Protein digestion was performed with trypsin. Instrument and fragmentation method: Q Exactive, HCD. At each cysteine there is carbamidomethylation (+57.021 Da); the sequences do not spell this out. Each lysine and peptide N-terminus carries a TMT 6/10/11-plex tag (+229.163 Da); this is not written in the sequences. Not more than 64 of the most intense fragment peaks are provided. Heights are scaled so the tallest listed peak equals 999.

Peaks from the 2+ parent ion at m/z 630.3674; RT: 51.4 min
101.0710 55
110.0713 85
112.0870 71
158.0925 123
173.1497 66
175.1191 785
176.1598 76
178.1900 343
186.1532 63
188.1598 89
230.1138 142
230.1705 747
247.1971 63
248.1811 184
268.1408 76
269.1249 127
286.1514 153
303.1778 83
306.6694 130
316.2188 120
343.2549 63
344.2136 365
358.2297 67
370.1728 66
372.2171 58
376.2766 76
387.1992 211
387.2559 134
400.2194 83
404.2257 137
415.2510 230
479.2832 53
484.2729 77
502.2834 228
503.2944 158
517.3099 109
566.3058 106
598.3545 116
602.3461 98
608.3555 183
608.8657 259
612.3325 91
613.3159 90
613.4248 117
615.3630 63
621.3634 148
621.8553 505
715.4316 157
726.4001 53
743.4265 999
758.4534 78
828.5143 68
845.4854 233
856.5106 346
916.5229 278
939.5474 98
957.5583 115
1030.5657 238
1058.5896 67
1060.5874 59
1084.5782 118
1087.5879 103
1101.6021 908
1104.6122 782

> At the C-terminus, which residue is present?
Arginine, symbol R.

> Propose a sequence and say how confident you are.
{"NASQLITQR": "confident, 99%"}

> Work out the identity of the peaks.
101.0710 → immonium Q
112.0870 → immonium R-NH3
158.0925 → y1-NH3
175.1191 → y1
230.1138 → internal TQ
230.1705 → cleaved tag
286.1514 → y2-NH3
303.1778 → y2
316.2188 → a1
344.2136 → b1
387.1992 → y3-NH3
387.2559 → a2
400.2194 → internal ASQL
404.2257 → y3
415.2510 → b2
484.2729 → b3-H2O
502.2834 → b3
517.3099 → y4
612.3325 → b4-H2O
613.3159 → b4-NH3
621.3634 → prec-H2O^2
621.8553 → prec-NH3^2
715.4316 → a5
726.4001 → b5-NH3
743.4265 → b5
758.4534 → y6
828.5143 → a6
845.4854 → y7
856.5106 → b6
916.5229 → y8
939.5474 → b7-H2O
957.5583 → b7

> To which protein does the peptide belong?
Prohibitin-2 (PHB2, Q99623), residues 149 to 157.

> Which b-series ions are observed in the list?
b1, b2, b3, b5, b6 and b7.

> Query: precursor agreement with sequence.
Theoretical m/z = 630.3671, thus error = +0.5 ppm.